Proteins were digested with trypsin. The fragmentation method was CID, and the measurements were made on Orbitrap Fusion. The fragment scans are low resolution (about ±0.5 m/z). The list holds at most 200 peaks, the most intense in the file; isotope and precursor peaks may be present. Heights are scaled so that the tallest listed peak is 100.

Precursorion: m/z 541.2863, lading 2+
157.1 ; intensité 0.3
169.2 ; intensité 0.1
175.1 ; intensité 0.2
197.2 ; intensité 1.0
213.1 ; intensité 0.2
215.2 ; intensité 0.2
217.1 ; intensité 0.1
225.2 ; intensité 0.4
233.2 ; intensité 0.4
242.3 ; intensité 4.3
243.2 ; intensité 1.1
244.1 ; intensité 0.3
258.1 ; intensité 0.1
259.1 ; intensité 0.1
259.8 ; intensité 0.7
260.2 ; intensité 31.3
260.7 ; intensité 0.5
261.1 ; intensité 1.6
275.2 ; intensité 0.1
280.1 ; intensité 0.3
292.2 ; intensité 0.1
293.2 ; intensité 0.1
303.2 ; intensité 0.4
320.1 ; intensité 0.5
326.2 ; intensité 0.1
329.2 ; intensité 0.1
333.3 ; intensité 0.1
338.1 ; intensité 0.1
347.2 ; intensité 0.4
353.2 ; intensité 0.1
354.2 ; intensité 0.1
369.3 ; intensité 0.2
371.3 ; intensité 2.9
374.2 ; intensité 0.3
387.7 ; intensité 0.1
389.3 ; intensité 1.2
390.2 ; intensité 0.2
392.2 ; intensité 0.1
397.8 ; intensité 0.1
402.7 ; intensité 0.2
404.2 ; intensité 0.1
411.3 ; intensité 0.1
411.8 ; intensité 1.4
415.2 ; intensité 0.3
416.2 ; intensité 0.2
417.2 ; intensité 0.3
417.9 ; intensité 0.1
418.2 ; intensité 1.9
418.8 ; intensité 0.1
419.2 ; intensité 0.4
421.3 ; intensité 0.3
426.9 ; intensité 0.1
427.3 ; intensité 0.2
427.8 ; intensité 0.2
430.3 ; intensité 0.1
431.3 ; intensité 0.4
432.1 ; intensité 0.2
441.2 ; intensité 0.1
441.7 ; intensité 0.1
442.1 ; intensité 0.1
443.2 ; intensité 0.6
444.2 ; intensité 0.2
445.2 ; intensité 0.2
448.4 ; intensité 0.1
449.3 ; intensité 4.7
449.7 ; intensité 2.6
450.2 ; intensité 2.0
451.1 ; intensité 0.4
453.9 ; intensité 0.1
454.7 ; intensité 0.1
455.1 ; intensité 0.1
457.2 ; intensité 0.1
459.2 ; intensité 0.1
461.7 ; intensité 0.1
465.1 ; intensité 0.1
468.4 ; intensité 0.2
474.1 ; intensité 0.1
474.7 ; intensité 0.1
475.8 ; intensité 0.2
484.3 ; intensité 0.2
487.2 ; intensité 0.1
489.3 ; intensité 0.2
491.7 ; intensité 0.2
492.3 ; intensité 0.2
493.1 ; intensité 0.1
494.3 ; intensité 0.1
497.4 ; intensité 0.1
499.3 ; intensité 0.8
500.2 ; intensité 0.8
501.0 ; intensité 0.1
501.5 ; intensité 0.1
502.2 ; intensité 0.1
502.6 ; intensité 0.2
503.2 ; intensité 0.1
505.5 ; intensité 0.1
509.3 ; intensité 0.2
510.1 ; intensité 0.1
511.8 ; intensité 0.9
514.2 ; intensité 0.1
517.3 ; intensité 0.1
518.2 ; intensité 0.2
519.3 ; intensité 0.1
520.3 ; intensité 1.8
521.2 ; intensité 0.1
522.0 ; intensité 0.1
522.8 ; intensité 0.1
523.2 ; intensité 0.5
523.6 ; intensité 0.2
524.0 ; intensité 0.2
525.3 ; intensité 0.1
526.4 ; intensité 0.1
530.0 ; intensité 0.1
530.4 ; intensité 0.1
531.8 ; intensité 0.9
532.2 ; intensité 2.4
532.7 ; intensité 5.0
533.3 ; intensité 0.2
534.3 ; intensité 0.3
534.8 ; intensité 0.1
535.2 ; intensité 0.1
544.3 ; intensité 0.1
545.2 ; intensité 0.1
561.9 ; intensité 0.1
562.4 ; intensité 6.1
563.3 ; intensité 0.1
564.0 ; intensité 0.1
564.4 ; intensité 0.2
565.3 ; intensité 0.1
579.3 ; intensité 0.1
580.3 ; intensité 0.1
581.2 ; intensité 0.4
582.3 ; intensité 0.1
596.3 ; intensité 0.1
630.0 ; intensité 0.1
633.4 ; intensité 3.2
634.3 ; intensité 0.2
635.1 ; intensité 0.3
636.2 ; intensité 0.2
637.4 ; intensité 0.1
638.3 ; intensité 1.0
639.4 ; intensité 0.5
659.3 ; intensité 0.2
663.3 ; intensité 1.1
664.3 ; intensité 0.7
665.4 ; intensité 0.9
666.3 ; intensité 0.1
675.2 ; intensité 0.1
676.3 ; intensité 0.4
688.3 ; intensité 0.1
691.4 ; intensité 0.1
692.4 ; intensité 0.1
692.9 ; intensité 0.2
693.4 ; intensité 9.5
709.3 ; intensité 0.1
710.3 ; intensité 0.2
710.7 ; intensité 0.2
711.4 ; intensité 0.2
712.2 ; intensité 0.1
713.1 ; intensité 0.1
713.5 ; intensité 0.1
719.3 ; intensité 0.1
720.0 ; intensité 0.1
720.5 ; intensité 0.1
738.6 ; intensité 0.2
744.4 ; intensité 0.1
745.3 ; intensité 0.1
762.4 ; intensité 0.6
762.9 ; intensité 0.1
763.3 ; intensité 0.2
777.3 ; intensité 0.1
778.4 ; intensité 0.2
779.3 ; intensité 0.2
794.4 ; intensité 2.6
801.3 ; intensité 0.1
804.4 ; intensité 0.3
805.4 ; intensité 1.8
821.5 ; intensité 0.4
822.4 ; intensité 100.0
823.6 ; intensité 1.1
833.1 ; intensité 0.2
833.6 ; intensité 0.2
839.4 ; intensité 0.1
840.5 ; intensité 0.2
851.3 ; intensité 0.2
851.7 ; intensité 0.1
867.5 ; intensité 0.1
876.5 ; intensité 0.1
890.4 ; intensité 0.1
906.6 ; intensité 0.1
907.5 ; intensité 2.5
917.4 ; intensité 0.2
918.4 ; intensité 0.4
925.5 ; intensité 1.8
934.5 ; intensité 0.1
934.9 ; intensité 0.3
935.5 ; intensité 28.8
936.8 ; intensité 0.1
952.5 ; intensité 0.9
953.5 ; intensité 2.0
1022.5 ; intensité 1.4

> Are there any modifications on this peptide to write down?
No.

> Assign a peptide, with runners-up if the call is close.
RYEIMEIK
Probability: 99%

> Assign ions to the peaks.
822.4 is b(6)+; 260.2 is y(2)+; 935.5 is b(7)+; 693.4 is b(5)+; 562.4 is b(4)+; 449.3 is b(3)+; 242.3 is y(2)-H2O+; 633.4 is y(5)+; 371.3 is y(3)-H2O+; 794.4 is a(6)+; 532.2 is p-H2O++; 823.6 is b(6)+ isotope; 634.3 is y(5)+ isotope; 563.3 is b(4)+ isotope

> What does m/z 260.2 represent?
m/z 260.2 = y(2)+; the last 2 residues (IK), charge 1+.

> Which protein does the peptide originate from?
Uncharacterized protein (AB1Y20_015183, A0AB34JWB3), residues 62 to 69 (not unique: other genes encoding it, 4).

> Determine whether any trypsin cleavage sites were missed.
Uncut after R1; total 1.